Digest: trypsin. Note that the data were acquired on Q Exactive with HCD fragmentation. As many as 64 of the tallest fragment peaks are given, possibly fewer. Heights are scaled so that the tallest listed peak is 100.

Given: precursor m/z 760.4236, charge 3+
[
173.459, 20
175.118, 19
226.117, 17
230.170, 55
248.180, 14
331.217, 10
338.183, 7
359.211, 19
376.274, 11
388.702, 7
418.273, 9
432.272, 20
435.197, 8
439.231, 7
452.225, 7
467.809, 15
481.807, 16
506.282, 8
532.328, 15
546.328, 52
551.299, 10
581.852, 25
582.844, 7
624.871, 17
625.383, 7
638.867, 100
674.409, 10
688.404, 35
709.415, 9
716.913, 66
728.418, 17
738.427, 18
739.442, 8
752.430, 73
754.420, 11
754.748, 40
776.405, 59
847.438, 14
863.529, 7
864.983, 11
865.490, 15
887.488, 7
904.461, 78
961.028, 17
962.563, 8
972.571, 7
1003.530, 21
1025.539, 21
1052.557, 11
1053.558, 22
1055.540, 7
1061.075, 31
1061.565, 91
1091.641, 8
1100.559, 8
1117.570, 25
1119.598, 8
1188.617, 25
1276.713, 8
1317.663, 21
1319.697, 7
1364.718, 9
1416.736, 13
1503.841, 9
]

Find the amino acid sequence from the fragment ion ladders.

The precursor has m/z 760.4236 and charge 3+, which gives a neutral mass of 2278.249 Da.

Stepping through the y ions from the C-terminus, beginning from water plus a proton (19.018):
y1 175.118: +156.100 = R
y2 338.183: +163.065 = Y
y3 452.225: +114.042 = N
y4 551.299: +99.074 = V
y6 776.405: +225.106 = possibly P + Q
y7 847.438: +71.033 = A
y8 904.461: +57.023 = G
y9 1003.530: +99.069 = V
y10 1117.570: +114.040 = N
y11 1188.617: +71.047 = A
y12 1317.663: +129.046 = E
y13 1416.736: +99.073 = V
Final y -> MH+: 862.52 = an unresolved gap

b series, read from the N-terminus, beginning at a proton (1.007):
b1 359.211: +358.204 = E with the terminal +229.16
b2 506.282: +147.071 = F
b3 863.529: +357.247 = K(+229.16)
b5 1091.641: +228.112 = possibly D + L/I, or E + V, or M + P
b7 1276.713: +185.072 = possibly A + N, or G + Q
b 1503.841: +227.128 = possibly A + R, or L/I + N, or Q + V

The steps fix (+229.16)-EFK(+229.16)VEANVGA[225.106]VNYR, where a mass stands for residues that they leave open.

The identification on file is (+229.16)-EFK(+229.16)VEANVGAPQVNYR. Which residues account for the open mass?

PQ weighs 225.111, for the gap of 225.106.
The whole peptide comes to 2278.248 Da, against 2278.249 measured.

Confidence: 99%
Peak annotations:
175.118	y1
226.117	int. PQ
230.170	cleaved tag
331.217	a1
338.183	y2
359.211	b1
388.702	y6^2
432.272	b3^2
435.197	y3-17
439.231	int. PQVN
452.225	y3
481.807	b4^2
506.282	b2
546.328	b5^2
551.299	y4
581.852	b6^2
638.867	b7^2
688.404	b8^2
716.913	b9^2
752.430	b10^2
754.420	p-18^3
754.748	p-17^3
776.405	y6
847.438	y7
863.529	b3
864.983	b12^2
865.490	b12^2+i
887.488	y14^2
904.461	y8
961.028	y15^2
1003.530	y9
1091.641	b5
1100.559	y10-17
1117.570	y10
1188.617	y11
1276.713	b7
1317.663	y12
1416.736	y13
1503.841	b10